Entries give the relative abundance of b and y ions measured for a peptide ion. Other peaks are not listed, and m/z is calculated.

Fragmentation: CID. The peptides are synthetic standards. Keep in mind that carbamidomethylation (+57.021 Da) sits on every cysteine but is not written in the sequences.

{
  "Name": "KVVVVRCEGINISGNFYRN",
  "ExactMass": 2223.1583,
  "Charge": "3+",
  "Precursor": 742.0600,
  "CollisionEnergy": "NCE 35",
  "mz_array": [228.1707,263.1916,289.1619,300.1505,327.2391,341.2421,357.1719,421.2575,426.3075,429.1987,452.2252,514.2895,525.3759,570.8315,599.2936,599.3042,627.8149,627.8530,681.4770,684.3950,692.3362,713.3365,727.9110,756.4218,770.3580,772.3516,813.4432,850.4021,857.3900,899.9363,949.4705,968.5091,970.4741,970.5502,999.0047,1027.5717,1046.5597,1048.5389,1084.5171,1140.6558,1197.6011,1254.6226,1254.6987,1367.7827,1383.6652],
  "intensity_array": [221,104,69,119,309,110,318,45,428,195,648,903,555,2112,1120,1120,4128,4128,768,8921,3616,2034,2981,325,3083,976,501,809,7808,1304,3389,638,2969,2969,6582,955,9316,10000,1351,999,196,590,590,91,72],
  "label": ["b2","b5^2+","y2","y4^2+","b3","b6^2+","y5^2+","b7^2+","b4","y7^2+","y3","b9^2+","b5","b10^2+","y4","y10^2+","y11^2+","b11^2+","b6","b12^2+","y12^2+","y5","b13^2+","b14^2+","y6","y13^2+","b15^2+","y14^2+","y7","y15^2+","y16^2+","b17^2+","y8","b8","y17^2+","b9","b18^2+","y18^2+","y9","b10","y10","y11","b11","b12","y12"]
}

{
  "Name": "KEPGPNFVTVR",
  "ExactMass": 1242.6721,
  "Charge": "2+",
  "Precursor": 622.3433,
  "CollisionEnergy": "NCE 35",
  "mz_array": [175.1190,255.1396,258.1448,274.1874,311.1896,312.1610,355.1976,368.2110,375.2350,412.2191,416.7374,435.2294,445.2481,474.3035,485.7533,493.7745,509.2718,535.2875,558.2958,621.3719,735.4148,770.3832,832.4676,869.4516,889.4890,970.4993,986.5418,1069.5676,1115.5844],
  "intensity_array": [27,3,254,127,5,8,33,13,684,74,848,5,519,659,150,10000,13,18,841,1,164,21,533,52,550,42,5474,105,461],
  "label": ["y1","b5^2+","b2","y2","y5^2+","b6^2+","b3","y6^2+","y3","b4","y7^2+","b8^2+","y8^2+","y4","b9^2+","y9^2+","b5","b10^2+","y10^2+","y5","y6","b7","y7","b8","y8","b9","y9","b10","y10"]
}

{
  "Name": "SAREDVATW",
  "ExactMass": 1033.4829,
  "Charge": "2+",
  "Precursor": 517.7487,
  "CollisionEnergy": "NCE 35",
  "mz_array": [159.0764,205.0972,222.6137,280.1272,306.1448,315.1775,329.6614,365.1799,377.1819,415.7038,438.7141,474.2327,476.2504,559.2471,591.2773,658.3155,720.3199,729.3526,830.4003,876.4210,947.4581],
  "intensity_array": [221,4978,43,19,6216,289,19,74,1464,1342,58,202,255,421,168,2198,229,6792,10000,169,13],
  "label": ["b2","y1","b4^2+","b5^2+","y2","b3","b6^2+","b7^2+","y3","b8^2+","y7^2+","y8^2+","y4","b5","y5","b6","y6","b7","b8","y7","y8"]
}

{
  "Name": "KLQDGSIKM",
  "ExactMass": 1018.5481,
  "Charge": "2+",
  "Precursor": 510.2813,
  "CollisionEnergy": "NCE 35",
  "mz_array": [150.0583,242.1863,243.1396,268.1490,278.1533,315.1663,370.2449,391.2374,446.2339,478.2694,485.2718,535.2908,542.2933,629.3253,650.3178,742.4094,778.3763,870.5043,891.4604],
  "intensity_array": [411,992,327,159,1500,248,791,559,1124,4404,4065,2561,438,1688,1639,10000,2118,2104,3293],
  "label": ["y1","b2","b4^2+","y5^2+","y2","b6^2+","b3","y3","y8^2+","y4","b4","y5","b5","b6","y6","b7","y7","b8","y8"]
}

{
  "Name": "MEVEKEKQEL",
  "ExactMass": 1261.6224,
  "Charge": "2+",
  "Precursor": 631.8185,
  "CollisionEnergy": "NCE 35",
  "mz_array": [261.0904,261.1445,309.1518,323.6740,360.1588,387.7214,389.2031,437.7206,452.2427,489.2014,501.7499,501.7769,517.2980,566.2712,566.2982,617.2963,646.3406,746.3389,774.4356,874.4339,903.4782,1002.4924,1002.5466,1131.5350,1131.5892],
  "intensity_array": [4773,4773,70,22,1809,418,692,197,272,1510,10000,10000,1910,6553,6553,687,1942,2316,3489,2891,3477,5469,5469,635,635],
  "label": ["b2","y2","b5^2+","y5^2+","b3","y6^2+","y3","b7^2+","y7^2+","b4","b8^2+","y8^2+","y4","b9^2+","y9^2+","b5","y5","b6","y6","b7","y7","b8","y8","b9","y9"]
}

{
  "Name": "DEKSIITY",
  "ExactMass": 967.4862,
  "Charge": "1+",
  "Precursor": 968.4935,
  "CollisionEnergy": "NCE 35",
  "mz_array": [283.1288,373.1718,396.2129,460.2038,509.2970,573.2878,596.3290,686.3719,724.4240,787.4196,853.4666],
  "intensity_array": [111,660,242,929,130,3772,181,10000,1687,5898,2917],
  "label": ["y2","b3","y3","b4","y4","b5","y5","b6","y6","b7","y7"]
}

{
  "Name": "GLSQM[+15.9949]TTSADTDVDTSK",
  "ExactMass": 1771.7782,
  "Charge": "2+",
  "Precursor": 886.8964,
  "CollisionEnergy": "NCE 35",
  "mz_array": [258.1448,335.1925,386.2034,450.2195,476.2169,533.2388,549.2878,570.2568,620.7806,634.2865,664.3148,694.2983,735.3342,758.3276,765.3625,801.8436,822.3662,858.3856,880.3894,893.4033,951.4266,1008.4302,1038.4586,1109.4779,1139.5062,1224.5049,1240.5540,1323.5732,1387.5894,1438.6002,1515.6479,1539.6479,1602.6799,1626.6799],
  "intensity_array": [63,1583,251,5005,59,1089,2412,366,26,858,2507,662,1306,2460,4282,6367,1284,732,2449,189,6489,1818,10000,698,6494,1155,6421,2642,3369,1456,89,694,134,300],
  "label": ["b3","y3","b4","y4","y9^2+","b5","y5","y11^2+","y12^2+","b6","y6","y13^2+","b7","y14^2+","y7","y15^2+","b8","y16^2+","y8","b9","y9","b10","y10","b11","y11","b12","y12","b13","y13","b14","y14","b15","y15","b16"]
}

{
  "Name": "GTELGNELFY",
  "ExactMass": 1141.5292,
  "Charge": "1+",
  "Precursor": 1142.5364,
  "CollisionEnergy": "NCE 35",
  "mz_array": [329.1496,401.2031,442.2336,458.2245,571.2762,572.2675,685.3192,701.3101,742.3406,814.3941,855.4247,961.4625,984.4673,1085.5150],
  "intensity_array": [29,57,60,463,852,596,618,685,226,3035,936,10000,663,45],
  "label": ["y2","b4","y3","b5","y4","b6","y5","b7","y6","b8","y7","b9","y8","y9"]
}

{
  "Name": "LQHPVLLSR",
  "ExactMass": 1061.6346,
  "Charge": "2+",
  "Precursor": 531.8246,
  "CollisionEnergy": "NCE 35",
  "mz_array": [175.1190,242.1499,262.1510,288.1686,294.1974,342.7238,375.2350,379.2088,401.2527,411.2532,475.2825,476.2616,488.3191,575.3300,587.3875,684.4403,688.4141,801.4981,821.4992,888.5302,949.5578],
  "intensity_array": [330,690,181,19,189,774,225,3577,87,10000,206,70,746,161,461,9116,229,219,4050,70,22],
  "label": ["y1","b2","y2","b5^2+","y5^2+","y6^2+","y3","b3","b7^2+","y7^2+","y8^2+","b4","y4","b5","y5","y6","b6","b7","y7","b8","y8"]
}

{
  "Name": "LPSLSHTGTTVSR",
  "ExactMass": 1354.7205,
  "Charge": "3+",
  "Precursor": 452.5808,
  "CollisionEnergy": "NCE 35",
  "mz_array": [175.1190,181.1133,211.1441,262.1510,282.1610,298.1761,318.1792,361.1956,361.2194,368.7030,397.2138,411.2602,429.7250,447.7376,462.2671,473.2411,498.2614,498.2922,529.7831,547.7957,563.3148,573.2991,591.3117,620.3362,621.8255,635.3511,721.3839,736.3988,793.4203,858.4428,894.4680,945.4749,1058.5588,1145.5909],
  "intensity_array": [46,5,2020,330,32,201,298,654,654,626,292,153,238,142,500,933,126,126,682,55,586,6462,74,842,10000,1413,420,5,36,31,26,31,11,4],
  "label": ["y1","y3^2+","b2","y2","y5^2+","b3","b6^2+","y7^2+","y3","b7^2+","b8^2+","b4","y8^2+","b9^2+","y4","y9^2+","b10^2+","b5","y10^2+","b11^2+","y5","y11^2+","b12^2+","y6","y12^2+","b6","y7","b7","b8","y8","b9","y9","y10","y11"]
}

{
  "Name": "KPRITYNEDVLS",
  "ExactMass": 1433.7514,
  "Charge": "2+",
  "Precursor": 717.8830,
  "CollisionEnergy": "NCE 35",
  "mz_array": [219.1339,226.1550,318.2024,380.2292,382.2561,433.2293,437.2507,495.3402,501.7720,559.2855,562.2719,596.3879,605.3091,608.8196,665.3617,676.3148,759.4512,839.3781,873.4941,940.4258,1002.5367,1053.5099,1117.5636,1209.6110,1216.6321,1306.6637,1329.7162],
  "intensity_array": [28,51,28,12,43,14,29,118,112,1426,58,86,69,4519,10000,61,95,33,112,18,186,46,313,136,329,116,11],
  "label": ["y2","b2","y3","b6^2+","b3","y4","b7^2+","b4","b8^2+","b9^2+","y5","b5","y10^2+","b10^2+","b11^2+","y6","b6","y7","b7","y8","b8","y9","b9","y10","b10","y11","b11"]
}